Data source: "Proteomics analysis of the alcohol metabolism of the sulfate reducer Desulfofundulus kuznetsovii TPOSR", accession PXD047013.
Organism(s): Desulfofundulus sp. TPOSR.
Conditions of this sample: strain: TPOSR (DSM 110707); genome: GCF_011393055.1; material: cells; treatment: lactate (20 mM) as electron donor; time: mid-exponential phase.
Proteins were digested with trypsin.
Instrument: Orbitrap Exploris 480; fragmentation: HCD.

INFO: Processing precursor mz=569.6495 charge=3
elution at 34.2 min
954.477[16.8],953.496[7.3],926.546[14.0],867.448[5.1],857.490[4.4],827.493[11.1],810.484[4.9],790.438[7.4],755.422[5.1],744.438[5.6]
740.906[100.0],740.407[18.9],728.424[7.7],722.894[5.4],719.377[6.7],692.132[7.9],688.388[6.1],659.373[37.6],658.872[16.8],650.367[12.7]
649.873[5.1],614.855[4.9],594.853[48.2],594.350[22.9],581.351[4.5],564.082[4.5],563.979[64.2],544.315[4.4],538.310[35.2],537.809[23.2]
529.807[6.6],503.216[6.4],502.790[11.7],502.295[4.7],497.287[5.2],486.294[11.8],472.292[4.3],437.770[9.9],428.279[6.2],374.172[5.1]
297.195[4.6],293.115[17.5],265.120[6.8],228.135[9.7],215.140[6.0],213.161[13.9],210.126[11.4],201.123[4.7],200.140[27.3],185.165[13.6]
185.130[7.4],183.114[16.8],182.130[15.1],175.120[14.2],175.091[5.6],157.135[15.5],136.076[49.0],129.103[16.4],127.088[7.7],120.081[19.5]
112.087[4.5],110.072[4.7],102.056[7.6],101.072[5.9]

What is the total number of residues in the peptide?
14 residues.

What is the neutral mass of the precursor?
Multiplying (m/z − 1.00728) by 3 gives a neutral mass of 1705.927 Da.

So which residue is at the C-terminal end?
That is arginine (R).

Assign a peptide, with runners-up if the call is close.
QVYELAEYLGIPRR
Estimated probability: 0.99
Close rivals: n/a

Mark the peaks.
101.072 a(1)
102.056 immonium E
112.087 immonium R-NH3
136.076 immonium Y
175.120 y(1)
200.140 a(2)
210.126 b(2)-H2O
228.135 b(2)
374.172 b(3)-NH3
428.279 y(3)
437.770 y(7) 2+
502.295 y(8) 2+
503.216 b(4)-NH3
537.809 y(9) 2+
563.979 p-NH3 3+
581.351 y(5)-NH3
594.350 y(10) 2+
649.873 y(11)-H2O 2+
650.367 y(11)-NH3 2+
658.872 y(11) 2+
740.407 y(12) 2+
857.490 y(7)-NH3